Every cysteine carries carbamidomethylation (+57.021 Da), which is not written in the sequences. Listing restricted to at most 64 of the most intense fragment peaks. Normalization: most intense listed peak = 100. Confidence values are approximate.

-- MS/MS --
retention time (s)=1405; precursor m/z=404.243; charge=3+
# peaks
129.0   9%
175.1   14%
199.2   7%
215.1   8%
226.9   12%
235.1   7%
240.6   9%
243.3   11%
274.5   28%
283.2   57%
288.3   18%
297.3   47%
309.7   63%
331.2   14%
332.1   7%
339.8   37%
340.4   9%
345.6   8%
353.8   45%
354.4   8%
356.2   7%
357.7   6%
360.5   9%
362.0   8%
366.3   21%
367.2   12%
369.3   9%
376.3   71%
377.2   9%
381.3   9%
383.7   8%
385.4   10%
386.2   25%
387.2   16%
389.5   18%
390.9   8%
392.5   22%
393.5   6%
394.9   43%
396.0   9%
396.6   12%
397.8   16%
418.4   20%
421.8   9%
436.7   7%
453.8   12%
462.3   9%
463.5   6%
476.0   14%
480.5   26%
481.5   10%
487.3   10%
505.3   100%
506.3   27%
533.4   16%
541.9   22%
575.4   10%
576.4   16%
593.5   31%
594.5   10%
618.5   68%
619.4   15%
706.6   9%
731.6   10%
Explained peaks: 175.1 = y1 +R; 288.3 = y2 +L; 389.5 = y3 +T; 618.5 = y5 +ND; 309.7 = y5 2+; 731.6 = y6 +L; 366.3 = y6 2+; 480.5 = b5; 593.5 = b6 +L; 297.3 = b6 2+; 354.4 = b7 2+ +N; 487.3 = y4-NH3; 481.5 = b5 13C; 594.5 = b6 13C; 619.4 = y5 13C
Rank 1: VLPGILNDTLR (high, 95%)
Cleavages seen: 6 of 10
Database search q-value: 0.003
Precursor neutral mass: 1209.707 Da

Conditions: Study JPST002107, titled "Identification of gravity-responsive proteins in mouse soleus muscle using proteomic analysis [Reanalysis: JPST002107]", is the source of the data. Taxon: Mus musculus. Sample details: strain: C57BL/6J; material: soleus muscle; treatment: hypergravity. The digestion used trypsin. Tandem mass spectra were obtained on LTQ Orbitrap Elite. The fragment scans are low resolution (about ±0.5 m/z).